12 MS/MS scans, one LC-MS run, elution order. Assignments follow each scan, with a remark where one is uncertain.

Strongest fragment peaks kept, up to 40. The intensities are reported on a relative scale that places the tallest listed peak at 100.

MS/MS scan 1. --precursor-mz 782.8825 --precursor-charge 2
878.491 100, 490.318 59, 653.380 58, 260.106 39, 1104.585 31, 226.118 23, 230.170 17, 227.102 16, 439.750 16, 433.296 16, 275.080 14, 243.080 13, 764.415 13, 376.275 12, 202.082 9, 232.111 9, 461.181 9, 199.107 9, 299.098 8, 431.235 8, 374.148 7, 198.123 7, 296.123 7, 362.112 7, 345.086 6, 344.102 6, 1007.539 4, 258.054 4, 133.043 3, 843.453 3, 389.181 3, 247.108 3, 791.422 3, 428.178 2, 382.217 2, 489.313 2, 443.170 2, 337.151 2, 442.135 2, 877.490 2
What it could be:
1. VC[+57.0215]NSPEPQYGGK[+229.1629], confident
Annotation:
- immonium C(cam), 133.043
- PQ-CO internal, 198.123
- PE-CO internal, 199.107
- NS internal, 202.082
- PQ internal, 226.118
- PE internal, 227.102
- cleaved tag, 230.170
- a2, 232.111
- b2, 260.106
- C[+57.0215]N internal, 275.080
- C[+57.0215]NS-H2O internal, 344.102
- C[+57.0215]NS internal, 362.112
- b3, 374.148
- y1, 376.275
- PQY internal, 389.181
- NSPE internal, 428.178
- y6-NH3++, 431.235
- y2, 433.296
- y6++, 439.750
- b4-H2O, 443.170
- b4, 461.181
- y3, 490.318
- y4, 653.380
- y5-NH3, 764.415
- y6, 878.491
- y7, 1007.539
- y8, 1104.585

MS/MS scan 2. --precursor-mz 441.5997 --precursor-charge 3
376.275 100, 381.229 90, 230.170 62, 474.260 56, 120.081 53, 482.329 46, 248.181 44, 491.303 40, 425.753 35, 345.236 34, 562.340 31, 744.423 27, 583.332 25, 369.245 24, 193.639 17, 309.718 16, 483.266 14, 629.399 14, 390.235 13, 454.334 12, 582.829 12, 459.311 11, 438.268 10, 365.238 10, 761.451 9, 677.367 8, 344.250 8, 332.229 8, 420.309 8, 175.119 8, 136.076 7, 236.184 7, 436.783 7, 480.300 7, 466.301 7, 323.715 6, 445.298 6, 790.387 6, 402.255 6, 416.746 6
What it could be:
1. [+229.1629]-RLFDAN[+0.9840]K[+229.1629], confident
Annotation:
- immonium F, 120.081
- b1++, 193.639
- cleaved tag, 230.170
- b3++, 323.715
- y1, 376.275
- b4++, 381.229
- b5++, 416.746
- b6++, 474.260
- b2-NH3, 482.329
- y2, 491.303
- y3, 562.340
- b3-NH3, 629.399
- y4, 677.367
- b4-NH3, 744.423
- b4, 761.451

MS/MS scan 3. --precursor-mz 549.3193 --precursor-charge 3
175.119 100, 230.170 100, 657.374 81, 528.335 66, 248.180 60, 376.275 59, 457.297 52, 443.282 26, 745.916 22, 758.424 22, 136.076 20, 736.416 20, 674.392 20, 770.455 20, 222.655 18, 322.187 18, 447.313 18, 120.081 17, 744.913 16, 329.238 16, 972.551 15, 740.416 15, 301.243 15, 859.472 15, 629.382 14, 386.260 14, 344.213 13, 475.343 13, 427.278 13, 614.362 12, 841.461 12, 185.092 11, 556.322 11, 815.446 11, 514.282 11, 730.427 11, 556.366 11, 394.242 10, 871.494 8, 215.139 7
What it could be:
1. [+229.1629]-VGAAETTLTELRR, confident
Annotation:
- y1, 175.119
- TL internal, 215.139
- y3++, 222.655
- cleaved tag, 230.170
- a1, 301.243
- b1, 329.238
- b2, 386.260
- y6++, 394.242
- y3-NH3, 427.278
- b3, 457.297
- b4, 528.335
- y4-NH3, 556.322
- a5, 629.382
- b5, 657.374
- y5, 674.392
- a6, 730.427
- b12++, 736.416
- b6-H2O, 740.416
- b6, 758.424
- y6-NH3, 770.455
- b7-H2O, 841.461
- b7, 859.472
- y7-NH3, 871.494
- b8, 972.551

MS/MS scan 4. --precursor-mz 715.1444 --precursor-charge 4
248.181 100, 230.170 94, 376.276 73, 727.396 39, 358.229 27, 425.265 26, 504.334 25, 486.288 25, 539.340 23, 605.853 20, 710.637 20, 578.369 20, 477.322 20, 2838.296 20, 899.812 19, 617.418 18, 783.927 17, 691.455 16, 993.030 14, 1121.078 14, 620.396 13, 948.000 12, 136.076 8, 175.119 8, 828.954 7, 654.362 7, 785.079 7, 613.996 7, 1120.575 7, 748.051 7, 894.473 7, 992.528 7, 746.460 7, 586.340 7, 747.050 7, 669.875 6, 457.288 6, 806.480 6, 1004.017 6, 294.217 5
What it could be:
1. [+229.1629]-K[+229.1629]FDEEFTARQEAQAELQK[+229.1629] via the M+2 peak, leaning
2. [+229.1629]-ATLPEADRERGAIM[+15.9949]GIQGEIQK[+229.1629], doubtful
Different peptides fit this precursor.
Annotation for the first candidate:
- cleaved tag, 230.170
- b1++, 294.217
- y1, 376.276
- b3++, 425.265
- y2, 504.334
- b11+++, 613.996
- y3, 617.418
- y4, 746.460
- b15+++, 747.050
- y15++, 1004.017

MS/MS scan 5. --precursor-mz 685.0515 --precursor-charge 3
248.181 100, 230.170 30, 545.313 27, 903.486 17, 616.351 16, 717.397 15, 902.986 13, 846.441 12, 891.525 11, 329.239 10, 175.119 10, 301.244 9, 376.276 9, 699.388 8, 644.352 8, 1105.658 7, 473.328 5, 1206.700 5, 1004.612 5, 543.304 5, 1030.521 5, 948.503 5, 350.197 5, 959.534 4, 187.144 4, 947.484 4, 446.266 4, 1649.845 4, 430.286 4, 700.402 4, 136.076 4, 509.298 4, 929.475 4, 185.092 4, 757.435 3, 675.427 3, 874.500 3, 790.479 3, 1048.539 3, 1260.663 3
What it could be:
1. [+229.1629]-LSDMSERLTTLEAK[+229.1629] via the M+1 peak, leaning
Annotation:
- cleaved tag, 230.170
- y1, 376.276
- b2, 430.286
- y6++, 446.266
- b3, 545.313
- y5, 790.479
- y13-H2O++, 846.441
- y6-NH3, 874.500
- y6, 891.525
- y7, 1004.612
- b7-H2O, 1030.521
- b7, 1048.539

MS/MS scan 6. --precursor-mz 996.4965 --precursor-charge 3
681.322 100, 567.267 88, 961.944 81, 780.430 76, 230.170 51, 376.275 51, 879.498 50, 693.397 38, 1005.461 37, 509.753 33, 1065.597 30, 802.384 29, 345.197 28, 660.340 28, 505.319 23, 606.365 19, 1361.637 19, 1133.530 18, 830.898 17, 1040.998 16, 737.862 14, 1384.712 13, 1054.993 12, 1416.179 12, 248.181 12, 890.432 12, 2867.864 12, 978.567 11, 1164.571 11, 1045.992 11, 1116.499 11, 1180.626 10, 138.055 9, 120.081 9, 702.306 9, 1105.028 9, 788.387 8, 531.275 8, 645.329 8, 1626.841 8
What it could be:
1. [+229.1629]-DLSDRSN[+0.9840]DIDLEGFDSVVSSTEK[+229.1629], fairly confident
Annotation:
- immonium F, 120.081
- cleaved tag, 230.170
- b1, 345.197
- y1, 376.275
- y2, 505.319
- b7++, 509.753
- b8++, 567.267
- y3, 606.365
- b4, 660.340
- b10++, 681.322
- y4, 693.397
- b11++, 737.862
- y5, 780.430
- b12++, 802.384
- b13++, 830.898
- y6, 879.498
- b15++, 961.944
- y7, 978.567
- b16++, 1005.461
- b17-H2O++, 1045.992
- b17++, 1054.993
- y8, 1065.597
- b8-NH3, 1116.499
- b8, 1133.530
- y19++, 1164.571
- y9, 1180.626
- b10, 1361.637
- y11, 1384.712
- y13, 1626.841

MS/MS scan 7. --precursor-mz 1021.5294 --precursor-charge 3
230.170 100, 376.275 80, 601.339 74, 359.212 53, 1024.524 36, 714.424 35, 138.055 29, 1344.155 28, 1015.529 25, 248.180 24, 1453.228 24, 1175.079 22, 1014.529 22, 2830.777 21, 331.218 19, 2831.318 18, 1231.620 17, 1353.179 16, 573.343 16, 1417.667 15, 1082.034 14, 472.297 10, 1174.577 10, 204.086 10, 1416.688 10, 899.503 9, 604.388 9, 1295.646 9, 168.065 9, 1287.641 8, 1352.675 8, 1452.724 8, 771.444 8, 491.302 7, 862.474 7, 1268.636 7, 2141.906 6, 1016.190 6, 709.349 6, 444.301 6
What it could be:
1. [+229.1629]-ELEIGQDC[+57.0215]LELELGQSREELDK[+229.1629] via the M+1 peak, fairly confident
Annotation:
- cleaved tag, 230.170
- a1, 331.218
- b1, 359.212
- y1, 376.275
- a2, 444.301
- b2, 472.297
- y2, 491.302
- a3, 573.343
- b3, 601.339
- y3, 604.388
- b4, 714.424
- b5, 771.444
- y5, 862.474
- b6, 899.503
- b7, 1014.529
- precursor-NH3+++, 1015.529
- y15++, 1024.524
- y16++, 1082.034
- b9, 1287.641
- y20++, 1295.646
- b10, 1416.688

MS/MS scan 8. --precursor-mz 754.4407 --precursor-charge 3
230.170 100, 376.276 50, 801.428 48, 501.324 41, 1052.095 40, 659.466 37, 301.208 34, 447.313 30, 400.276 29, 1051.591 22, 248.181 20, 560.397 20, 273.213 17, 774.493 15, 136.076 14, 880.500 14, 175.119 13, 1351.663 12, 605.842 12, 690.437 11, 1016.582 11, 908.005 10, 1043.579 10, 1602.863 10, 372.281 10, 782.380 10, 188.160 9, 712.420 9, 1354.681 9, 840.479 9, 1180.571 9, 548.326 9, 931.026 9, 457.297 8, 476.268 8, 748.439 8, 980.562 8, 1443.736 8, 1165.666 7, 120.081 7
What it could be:
1. [+229.1629]-AVTPNQVRDLYDVLAK[+229.1629] via the M+1 peak, confident
Annotation:
- immonium Y, 136.076
- cleaved tag, 230.170
- a1, 273.213
- b1, 301.208
- a2, 372.281
- y1, 376.276
- b2, 400.276
- y2, 447.313
- b3, 501.324
- b8++, 548.326
- y3, 560.397
- b9++, 605.842
- y4, 659.466
- b5, 712.420
- precursor-NH3+++, 748.439
- y5, 774.493
- b12++, 801.428
- b6, 840.479
- y13++, 880.500
- y14++, 931.026
- y15++, 980.562
- y8, 1165.666

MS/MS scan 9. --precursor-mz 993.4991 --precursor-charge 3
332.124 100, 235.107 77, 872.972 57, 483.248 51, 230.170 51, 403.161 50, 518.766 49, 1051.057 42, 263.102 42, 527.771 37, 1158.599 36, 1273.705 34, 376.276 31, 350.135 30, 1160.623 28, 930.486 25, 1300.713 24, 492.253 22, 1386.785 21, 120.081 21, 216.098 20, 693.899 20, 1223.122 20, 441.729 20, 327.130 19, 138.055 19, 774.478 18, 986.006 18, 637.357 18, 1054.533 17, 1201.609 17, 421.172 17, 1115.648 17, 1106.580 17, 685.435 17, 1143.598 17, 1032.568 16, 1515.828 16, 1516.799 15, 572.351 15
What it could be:
1. DFSALESQLQDTQELLQEENRQK[+229.1629], confident
Annotation:
- immonium F, 120.081
- SQ internal, 216.098
- cleaved tag, 230.170
- a2, 235.107
- b2, 263.102
- b3-H2O, 332.124
- b3, 350.135
- y1, 376.276
- b4-H2O, 403.161
- b4, 421.172
- y8++, 637.357
- y9++, 693.899
- y4, 774.478
- y12++, 872.972
- y13++, 930.486
- y14-NH3++, 986.006
- y6, 1032.568
- y15++, 1051.057
- y16-NH3++, 1106.580
- y7-NH3, 1143.598
- y17++, 1158.599
- y7, 1160.623
- y18++, 1223.122
- y8, 1273.705
- y9, 1386.785
- y10, 1515.828

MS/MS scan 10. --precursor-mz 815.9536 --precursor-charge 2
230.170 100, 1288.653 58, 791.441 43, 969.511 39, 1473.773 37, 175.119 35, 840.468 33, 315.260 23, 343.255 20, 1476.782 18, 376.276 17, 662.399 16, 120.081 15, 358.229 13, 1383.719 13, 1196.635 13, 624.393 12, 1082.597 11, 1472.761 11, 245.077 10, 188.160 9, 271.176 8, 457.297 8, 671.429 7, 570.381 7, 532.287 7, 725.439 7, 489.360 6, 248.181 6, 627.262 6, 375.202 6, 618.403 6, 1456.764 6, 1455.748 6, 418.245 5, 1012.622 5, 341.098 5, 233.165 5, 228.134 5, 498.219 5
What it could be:
1. [+229.1629]-LE[-18.0106]GLTDEINFLR, leaning
Annotation:
- immonium F, 120.081
- y1, 175.119
- IN internal, 228.134
- cleaved tag, 230.170
- DE internal, 245.077
- y2-NH3, 271.176
- a1, 315.260
- b1, 343.255
- INF internal, 375.202
- y3-NH3, 418.245
- y4-NH3, 532.287
- b4, 624.393
- y5, 662.399
- b5, 725.439
- y6, 791.441
- b6, 840.468
- b7, 969.511
- b8, 1082.597
- b9, 1196.635
- y11, 1288.653

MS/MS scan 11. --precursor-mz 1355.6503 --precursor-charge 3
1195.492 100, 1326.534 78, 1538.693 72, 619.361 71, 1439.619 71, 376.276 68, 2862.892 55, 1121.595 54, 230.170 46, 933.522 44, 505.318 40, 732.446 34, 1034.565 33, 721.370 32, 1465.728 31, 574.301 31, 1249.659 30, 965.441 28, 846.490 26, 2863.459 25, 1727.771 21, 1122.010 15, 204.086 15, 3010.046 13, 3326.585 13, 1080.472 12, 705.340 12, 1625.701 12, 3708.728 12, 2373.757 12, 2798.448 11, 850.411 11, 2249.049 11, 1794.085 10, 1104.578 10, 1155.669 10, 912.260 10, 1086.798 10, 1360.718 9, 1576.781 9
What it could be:
1. [+229.1629]-EGSAFEDDDMLVSTTTSNLLLESEQSTSNLNEK[+229.1629] via the M+2 peak, tentative
2. [+229.1629]-EGSAFEDDDMLVSTTTSN[+0.9840]LLLESEQSTSNLNEK[+229.1629] via the M+1 peak, doubtful
Deamidation and a 13C precursor both add about 1 Da.
Annotation for the first candidate:
- cleaved tag, 230.170
- y1, 376.276
- y2, 505.318
- b4, 574.301
- y3, 619.361
- b5, 721.370
- y4, 732.446
- y5, 846.490
- b6, 850.411
- y6, 933.522
- b7, 965.441
- y7, 1034.565
- b8, 1080.472
- y8-NH3, 1104.578
- y8, 1121.595
- b9, 1195.492
- y9, 1249.659
- b10, 1326.534
- y23-NH3++, 1360.718
- b11, 1439.619
- y11, 1465.728
- b12, 1538.693
- y12-H2O, 1576.781
- b13, 1625.701

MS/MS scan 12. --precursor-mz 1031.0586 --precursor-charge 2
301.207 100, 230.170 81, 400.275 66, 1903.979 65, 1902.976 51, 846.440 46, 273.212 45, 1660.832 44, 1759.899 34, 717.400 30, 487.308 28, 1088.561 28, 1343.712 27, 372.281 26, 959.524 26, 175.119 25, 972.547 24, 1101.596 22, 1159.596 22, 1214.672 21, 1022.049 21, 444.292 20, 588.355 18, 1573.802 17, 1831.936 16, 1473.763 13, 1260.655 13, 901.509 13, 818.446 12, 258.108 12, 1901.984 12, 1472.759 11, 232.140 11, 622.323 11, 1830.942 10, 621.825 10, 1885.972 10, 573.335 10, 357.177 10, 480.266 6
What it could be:
1. [+229.1629]-AVSTEELEATVQEVLGR via the M+1 peak, confident
Annotation:
- y1, 175.119
- cleaved tag, 230.170
- y2, 232.140
- QE internal, 258.108
- a1, 273.212
- b1, 301.207
- VQE internal, 357.177
- a2, 372.281
- b2, 400.275
- y4, 444.292
- b3, 487.308
- y5, 573.335
- b4, 588.355
- b5, 717.400
- a6, 818.446
- b6, 846.440
- y8, 901.509
- b7, 959.524
- y9, 972.547
- precursor-NH3++, 1022.049
- b8, 1088.561
- y10, 1101.596
- b9, 1159.596
- y11, 1214.672
- b10, 1260.655
- y12, 1343.712
- y13, 1472.759
- y13 M+1, 1473.763
- y14, 1573.802
- y15, 1660.832
- y16, 1759.899

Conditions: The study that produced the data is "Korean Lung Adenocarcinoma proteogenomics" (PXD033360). Species of origin: Homo sapiens. Sample details: material: lung tissue; clinical group: never-smoker lung adenocarcinoma without EGFR or ALK alteration; extract: tryptic peptides, high-pH reversed-phase fraction, global proteome; fraction: 13. The protein sample was treated with trypsin for digestion. Which instrument and fragmentation? Q Exactive and HCD.